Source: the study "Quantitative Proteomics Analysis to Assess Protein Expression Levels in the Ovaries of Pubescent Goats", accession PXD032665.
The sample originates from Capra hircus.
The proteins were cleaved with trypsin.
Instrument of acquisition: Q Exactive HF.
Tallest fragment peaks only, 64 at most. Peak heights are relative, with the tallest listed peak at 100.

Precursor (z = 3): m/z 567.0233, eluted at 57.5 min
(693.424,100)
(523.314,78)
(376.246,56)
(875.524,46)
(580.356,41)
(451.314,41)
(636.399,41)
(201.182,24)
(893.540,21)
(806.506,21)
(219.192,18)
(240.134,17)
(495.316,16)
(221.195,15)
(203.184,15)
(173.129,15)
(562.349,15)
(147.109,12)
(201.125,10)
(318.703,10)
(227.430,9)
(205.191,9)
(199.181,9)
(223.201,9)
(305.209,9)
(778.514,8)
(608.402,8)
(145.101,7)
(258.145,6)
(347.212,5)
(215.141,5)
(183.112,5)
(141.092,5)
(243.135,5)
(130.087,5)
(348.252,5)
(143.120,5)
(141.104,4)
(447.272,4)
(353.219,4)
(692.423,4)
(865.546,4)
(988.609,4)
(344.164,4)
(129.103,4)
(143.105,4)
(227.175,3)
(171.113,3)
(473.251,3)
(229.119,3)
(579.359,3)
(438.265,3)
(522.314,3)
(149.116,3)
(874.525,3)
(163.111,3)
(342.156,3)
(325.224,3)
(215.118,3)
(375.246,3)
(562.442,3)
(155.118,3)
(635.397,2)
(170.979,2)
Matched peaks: y(1) (451.314), y(2) (580.356), b(1) (376.246), b(2) (523.314), b(3) (636.399), b(4) (693.424), b(5) (806.506), b(6) (893.540), y(2)-H2O (562.349), b(6)-H2O (875.524), b(7)-H2O (988.609), a(1) (348.252), a(2) (495.316), a(3) (608.402), internal LG (171.113), internal LL-CO (199.181), internal LL (227.175), internal GLS-H2O (240.134), internal LE (243.135), internal GLS (258.145), whole tag (305.209)
ID: (+304.21)-AFLGLSLLEK(+304.21)
Match confidence: 99%
Other possibilities: none
Modified residues: an iTRAQ 8-plex tag on the N-terminus and an iTRAQ 8-plex tag on K10
Elemental formula: C66[13C]14H135N17[15N]2O20
Calculated mass: 1698.0541 Da
Matched intensity: 67%
Precursor neutral mass: 1698.048 Da
Stretches of unproven order: none